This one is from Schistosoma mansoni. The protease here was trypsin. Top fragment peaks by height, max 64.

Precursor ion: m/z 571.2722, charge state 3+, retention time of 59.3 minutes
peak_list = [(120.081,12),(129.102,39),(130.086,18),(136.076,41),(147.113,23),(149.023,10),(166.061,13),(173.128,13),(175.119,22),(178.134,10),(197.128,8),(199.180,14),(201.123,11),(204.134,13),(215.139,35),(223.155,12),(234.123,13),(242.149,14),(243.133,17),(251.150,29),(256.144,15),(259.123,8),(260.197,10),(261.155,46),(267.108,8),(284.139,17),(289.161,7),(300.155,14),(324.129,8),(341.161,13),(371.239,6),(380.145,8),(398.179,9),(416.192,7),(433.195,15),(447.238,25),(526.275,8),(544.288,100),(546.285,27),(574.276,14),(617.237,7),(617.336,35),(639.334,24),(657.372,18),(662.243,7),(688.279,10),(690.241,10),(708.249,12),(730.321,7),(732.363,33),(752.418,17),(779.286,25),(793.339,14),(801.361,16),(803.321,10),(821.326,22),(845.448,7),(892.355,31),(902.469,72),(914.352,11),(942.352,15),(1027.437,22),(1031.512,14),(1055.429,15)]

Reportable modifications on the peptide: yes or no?
Yes (carbamidomethylation on C7).

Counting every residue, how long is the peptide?
It has 15 residues.

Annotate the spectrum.
147.113	y1 +K
204.134	y2 +G
261.155	y3 +G
447.238	y4 +W
544.288	y5 +P
657.372	y6 +L
251.150	b2 +LH
574.276	b5 +EGH
821.326	b7 +SC(+57.02)
1055.429	b9 +AY
129.102	y1-H2O
130.086	y1-NH3
803.321	b7-H2O
223.155	a2
793.339	a7
1027.437	a9
324.129	internal HEG
341.161	internal PWG
398.179	internal PWGG
136.076	imm. Y

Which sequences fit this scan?
LHEGHSC(+57.02)AYLPWGGK
Confidence: 99%